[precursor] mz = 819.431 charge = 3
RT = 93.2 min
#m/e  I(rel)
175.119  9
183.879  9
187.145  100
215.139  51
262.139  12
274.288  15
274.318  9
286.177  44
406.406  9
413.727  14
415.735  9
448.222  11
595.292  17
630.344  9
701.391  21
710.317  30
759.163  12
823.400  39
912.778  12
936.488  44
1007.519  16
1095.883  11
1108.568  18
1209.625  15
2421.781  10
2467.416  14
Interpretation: TIAVNYTGLVNTTTAILDFWDK
Assignment confidence: confident, 99%
Close rivals: none close
Formula: C113H174N26O35 | Calculated monoisotopic mass: 2455.2635 Da | Explained intensity: 71% | Bonds covered: 11 of 21 | Precursor neutral mass: 2455.271 Da | Order not shown by the fragments: T1-I2, V4-T12, D21-K22
Matched peaks:
| m/z | ion |
|---|---|
| 187.145 | a2 |
| 215.139 | b2 |
| 262.139 | y2 |
| 286.177 | b3 |
| 448.222 | y3 |
| 595.292 | y4 |
| 710.317 | y5 |
| 823.400 | y6 |
| 936.488 | y7 |
| 1007.519 | y8 |
| 1108.568 | y9 |
| 1209.625 | y10 |

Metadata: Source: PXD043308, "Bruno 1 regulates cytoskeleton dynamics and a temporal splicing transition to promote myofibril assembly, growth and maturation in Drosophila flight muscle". The specimen is from Drosophila melanogaster. Sample details: material: flight muscle. Proteins were digested with trypsin. Which instrument and fragmentation? Q Exactive HF and HCD.